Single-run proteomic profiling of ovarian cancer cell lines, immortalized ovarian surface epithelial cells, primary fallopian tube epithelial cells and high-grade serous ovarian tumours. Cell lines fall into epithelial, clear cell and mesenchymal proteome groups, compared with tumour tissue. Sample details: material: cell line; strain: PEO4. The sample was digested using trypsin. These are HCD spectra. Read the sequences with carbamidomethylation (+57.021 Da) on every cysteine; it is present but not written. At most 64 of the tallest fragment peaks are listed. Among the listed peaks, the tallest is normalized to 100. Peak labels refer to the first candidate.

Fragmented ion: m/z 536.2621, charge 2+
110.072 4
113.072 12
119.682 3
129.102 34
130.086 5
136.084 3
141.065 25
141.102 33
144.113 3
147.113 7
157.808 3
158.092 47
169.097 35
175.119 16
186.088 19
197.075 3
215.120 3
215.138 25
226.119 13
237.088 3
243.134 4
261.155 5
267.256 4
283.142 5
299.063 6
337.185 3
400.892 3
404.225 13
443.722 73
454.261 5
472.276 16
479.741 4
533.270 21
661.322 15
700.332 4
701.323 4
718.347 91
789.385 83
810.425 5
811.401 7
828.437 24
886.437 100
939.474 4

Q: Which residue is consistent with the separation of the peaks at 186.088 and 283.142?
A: The spacing of 97.054 matches proline (P), whose residue mass is 97.053.

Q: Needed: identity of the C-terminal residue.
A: Arginine, symbol R.

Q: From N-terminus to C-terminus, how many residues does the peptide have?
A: Peptide length = 10 residues.

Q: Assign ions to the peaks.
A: [(175.12, "y1"), (404.23, "y3"), (533.27, "y4"), (661.32, "y5"), (718.35, "y6"), (789.39, "y7"), (886.44, "y8"), (443.72, "y8++"), (186.09, "b2"), (283.14, "b3"), (700.33, "y6-H2O"), (701.32, "y6-NH3"), (158.09, "a2"), (141.10, "int AP-CO"), (169.10, "int AP"), (226.12, "int PAG")]

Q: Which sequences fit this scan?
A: NAPAGQETQR (near certain)

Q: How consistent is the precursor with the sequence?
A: The theoretical value, m/z 536.2625, yields a relative error of -0.8 ppm.

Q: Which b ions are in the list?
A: b2 and b3.

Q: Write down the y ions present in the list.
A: y1, y3, y4, y5, y6, y7 and y8.

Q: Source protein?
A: RecQ-like DNA helicase BLM (BLM, P54132), residues 92 to 101.